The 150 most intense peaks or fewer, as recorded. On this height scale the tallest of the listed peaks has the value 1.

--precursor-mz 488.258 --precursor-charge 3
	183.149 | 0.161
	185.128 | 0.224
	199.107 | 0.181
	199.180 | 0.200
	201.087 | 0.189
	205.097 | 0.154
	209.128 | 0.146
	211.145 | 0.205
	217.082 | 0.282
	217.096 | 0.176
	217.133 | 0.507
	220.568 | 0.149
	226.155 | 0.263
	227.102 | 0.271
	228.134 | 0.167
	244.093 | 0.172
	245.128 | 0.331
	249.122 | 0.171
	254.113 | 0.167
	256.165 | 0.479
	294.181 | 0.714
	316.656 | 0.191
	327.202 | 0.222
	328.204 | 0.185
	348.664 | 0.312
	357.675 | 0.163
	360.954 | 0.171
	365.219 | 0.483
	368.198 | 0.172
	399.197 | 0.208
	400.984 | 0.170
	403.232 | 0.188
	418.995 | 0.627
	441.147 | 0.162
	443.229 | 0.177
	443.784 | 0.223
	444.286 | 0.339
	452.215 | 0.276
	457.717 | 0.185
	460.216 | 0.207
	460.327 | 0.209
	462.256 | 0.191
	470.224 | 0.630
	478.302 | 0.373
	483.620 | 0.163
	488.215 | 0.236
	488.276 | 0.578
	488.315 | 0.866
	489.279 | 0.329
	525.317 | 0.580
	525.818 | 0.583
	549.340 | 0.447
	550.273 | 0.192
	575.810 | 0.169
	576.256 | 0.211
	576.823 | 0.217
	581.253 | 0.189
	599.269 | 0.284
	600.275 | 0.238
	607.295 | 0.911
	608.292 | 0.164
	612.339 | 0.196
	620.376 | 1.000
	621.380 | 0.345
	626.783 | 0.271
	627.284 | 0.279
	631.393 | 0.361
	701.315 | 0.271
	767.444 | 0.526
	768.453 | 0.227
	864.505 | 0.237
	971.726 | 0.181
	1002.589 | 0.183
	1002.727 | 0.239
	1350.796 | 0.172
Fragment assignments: 294.181 [y2+ +FK], 365.219 [y3+ +A], 478.302 [y4+ +L], 549.340 [y5+ +A], 620.376 [y6+ +A], 767.444 [y7+ +F], 864.505 [y8+ +P], 226.155 [b2+ +PK], 470.224 [b4+ +DE], 599.269 [b5+ +E], 348.664 [b6++ +P], 457.717 [b8++ +FA], 209.128 [b2-NH3+], 452.215 [b4-H2O+], 227.102 [b4-NH3++], 581.253 [b5-H2O+], 256.165 [internal AAL], 327.202 [internal AALA], 403.232 [internal FAAL], 621.380 [y6+ M+1], 768.453 [y7+ M+1]
Peptide call: PKDEEPFAALAFK, 99%
Modified residues: none | Chemical formula: C69H103N15O20 | Cleavages seen: 9 of 12 | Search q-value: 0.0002 | Protein's organism: Chlorobaculum tepidum | Observed mass: 1461.752 Da | Cleavage: one end was not made by the enzyme

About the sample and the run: In terms of species, the sample is from Chlorobaculum tepidum TLS. Digestion of the proteins employed trypsin. Fragmentation: HCD.